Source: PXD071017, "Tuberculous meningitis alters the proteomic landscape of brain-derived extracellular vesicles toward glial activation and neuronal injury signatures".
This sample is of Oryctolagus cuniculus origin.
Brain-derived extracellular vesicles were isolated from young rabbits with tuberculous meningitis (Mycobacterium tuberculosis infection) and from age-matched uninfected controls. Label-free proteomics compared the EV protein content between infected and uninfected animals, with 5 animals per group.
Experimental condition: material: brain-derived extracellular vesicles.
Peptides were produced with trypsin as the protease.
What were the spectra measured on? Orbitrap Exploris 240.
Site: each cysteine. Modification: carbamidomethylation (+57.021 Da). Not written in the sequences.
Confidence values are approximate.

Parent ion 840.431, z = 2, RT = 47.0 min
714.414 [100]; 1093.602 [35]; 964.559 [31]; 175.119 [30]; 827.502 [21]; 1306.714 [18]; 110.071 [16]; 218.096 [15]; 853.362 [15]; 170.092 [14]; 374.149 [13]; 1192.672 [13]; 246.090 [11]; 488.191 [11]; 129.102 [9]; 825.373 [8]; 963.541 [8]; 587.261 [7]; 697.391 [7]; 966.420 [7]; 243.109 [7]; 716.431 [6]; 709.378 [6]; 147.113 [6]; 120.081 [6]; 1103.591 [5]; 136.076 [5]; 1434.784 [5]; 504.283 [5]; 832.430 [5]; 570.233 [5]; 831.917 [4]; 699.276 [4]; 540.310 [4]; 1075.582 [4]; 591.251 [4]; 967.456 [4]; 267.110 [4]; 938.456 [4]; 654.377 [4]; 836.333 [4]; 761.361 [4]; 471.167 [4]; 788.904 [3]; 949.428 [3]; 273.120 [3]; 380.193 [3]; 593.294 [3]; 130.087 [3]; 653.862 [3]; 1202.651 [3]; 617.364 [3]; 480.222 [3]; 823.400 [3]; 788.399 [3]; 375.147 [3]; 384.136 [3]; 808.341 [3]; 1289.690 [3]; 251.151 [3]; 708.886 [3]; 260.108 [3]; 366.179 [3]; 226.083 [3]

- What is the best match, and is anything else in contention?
  NMQNVEHIPLTLDR
Estimated probability: 99%
Lower-ranked matches: nothing close

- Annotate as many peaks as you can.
  y1 at 175.12 | y4 at 504.28 | y5 at 617.36 | y6 at 714.41 | y7 at 827.50 | y8 at 964.56 | y9 at 1093.60 | y10 at 1192.67 | y11 at 1306.71 | y11^2 at 653.86 | y12 at 1434.78 | b2 at 246.09 | b3 at 374.15 | b4 at 488.19 | b5 at 587.26 | b7 at 853.36 | y2-NH3 at 273.12 | y6-NH3 at 697.39 | y9-H2O at 1075.58 | y11-NH3 at 1289.69 | y12-H2O^2 at 708.89 | y12-NH3^2 at 709.38 | b4-NH3 at 471.17 | b5-NH3 at 570.23 | b6-NH3 at 699.28 | b7-NH3 at 836.33 | b8-NH3 at 949.43 | a2 at 218.10 | a7 at 825.37 | p-NH3^2 at 831.92 | int QN at 243.11 | int HI at 251.15 | int MQ at 260.11 | int EH at 267.11 | int VEH at 366.18 | int EHI at 380.19 | int NVEH at 480.22 | immonium H at 110.07

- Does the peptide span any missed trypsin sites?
  Zero missed sites.

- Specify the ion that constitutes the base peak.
  At m/z 714.414: y6, corresponding to the last 6 residues (PLTLDR), charge 1+.